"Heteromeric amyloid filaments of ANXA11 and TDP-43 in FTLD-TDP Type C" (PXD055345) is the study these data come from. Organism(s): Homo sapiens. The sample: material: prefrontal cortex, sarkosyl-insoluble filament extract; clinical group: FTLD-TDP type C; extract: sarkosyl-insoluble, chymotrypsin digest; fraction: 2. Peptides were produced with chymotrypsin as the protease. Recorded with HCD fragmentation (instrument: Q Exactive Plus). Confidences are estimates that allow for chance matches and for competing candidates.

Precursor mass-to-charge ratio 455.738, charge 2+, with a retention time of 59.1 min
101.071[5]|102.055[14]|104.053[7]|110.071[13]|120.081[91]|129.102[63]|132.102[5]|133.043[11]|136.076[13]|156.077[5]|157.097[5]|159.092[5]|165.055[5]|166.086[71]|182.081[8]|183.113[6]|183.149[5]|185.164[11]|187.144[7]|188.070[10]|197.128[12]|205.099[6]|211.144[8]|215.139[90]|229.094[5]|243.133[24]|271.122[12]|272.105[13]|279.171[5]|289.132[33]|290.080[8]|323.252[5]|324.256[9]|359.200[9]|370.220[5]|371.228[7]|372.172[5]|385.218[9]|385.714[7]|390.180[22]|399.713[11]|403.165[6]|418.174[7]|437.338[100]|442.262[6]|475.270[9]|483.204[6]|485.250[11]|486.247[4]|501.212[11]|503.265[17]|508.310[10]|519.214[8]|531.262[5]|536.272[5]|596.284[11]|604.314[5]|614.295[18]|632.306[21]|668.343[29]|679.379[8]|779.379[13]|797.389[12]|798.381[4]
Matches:
1) LEC[Carbamidomethyl]KTLF (near certain)
Modifications: carbamidomethylation on C3 | Calculated mass: 909.4630 Da | Cleavages seen: 6 of 6 | From protein: 2',3'-cyclic-nucleotide 3'-phosphodiesterase (CNP, P09543) | Location: 47-53 | Species: Homo sapiens | Stretches of unproven order: none
Annotated peaks: 166.086: y1, 279.171: y2, 508.310: y4, 668.343: y5, 797.389: y6, 243.133: b2, 403.165: b3, 531.262: b4, 632.306: b5, 779.379: y6-H2O, 614.295: b5-H2O, 215.139: a2, 503.265: a4, 604.314: a5, 372.172: internal C[Carbamidomethyl]KT-H2O, 390.180: internal C[Carbamidomethyl]KT, 418.174: internal EC[Carbamidomethyl]K, 102.055: imm(E), 120.081: imm(F), 133.043: imm(C(cam))